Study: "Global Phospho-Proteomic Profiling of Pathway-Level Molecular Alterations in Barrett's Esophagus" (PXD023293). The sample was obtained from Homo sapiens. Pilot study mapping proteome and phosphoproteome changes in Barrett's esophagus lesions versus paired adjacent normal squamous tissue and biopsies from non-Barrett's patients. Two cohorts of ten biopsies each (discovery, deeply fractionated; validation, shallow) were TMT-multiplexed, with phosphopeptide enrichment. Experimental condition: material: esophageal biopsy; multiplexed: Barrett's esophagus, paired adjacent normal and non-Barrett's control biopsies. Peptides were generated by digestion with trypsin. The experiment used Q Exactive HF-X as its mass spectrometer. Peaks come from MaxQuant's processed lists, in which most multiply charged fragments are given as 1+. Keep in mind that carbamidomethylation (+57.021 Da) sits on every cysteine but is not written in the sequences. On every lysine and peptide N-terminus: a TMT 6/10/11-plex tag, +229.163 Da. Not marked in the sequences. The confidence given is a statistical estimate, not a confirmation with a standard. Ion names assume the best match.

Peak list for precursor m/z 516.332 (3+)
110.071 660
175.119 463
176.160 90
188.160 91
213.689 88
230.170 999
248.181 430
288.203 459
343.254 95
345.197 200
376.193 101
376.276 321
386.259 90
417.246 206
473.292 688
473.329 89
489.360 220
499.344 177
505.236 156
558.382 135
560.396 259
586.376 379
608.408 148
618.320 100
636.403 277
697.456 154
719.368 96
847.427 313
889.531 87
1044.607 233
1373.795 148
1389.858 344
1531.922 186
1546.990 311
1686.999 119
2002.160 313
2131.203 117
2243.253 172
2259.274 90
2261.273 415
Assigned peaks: 376.276 (y1), 489.360 (y2), 560.396 (y3), 697.456 (y4), 343.254 (b1), 499.344 (b3), 636.403 (b4), 608.408 (a4), 1546.990 (precursor), 110.071 (imm(H)), 230.170 (tag ion)
Suggested sequence: IVGHLTHALK (confident, 99%)
Modifications: only the fixed ones; Molecular formula: C66[13C]8H125N17[15N]2O16; From protein: Acetyl-CoA acetyltransferase, mitochondrial (ACAT1, P24752); Location: 394-403; Species: Homo sapiens; Observed mass: 1545.974 Da; Order not shown by the fragments: V2-G3, L5-T6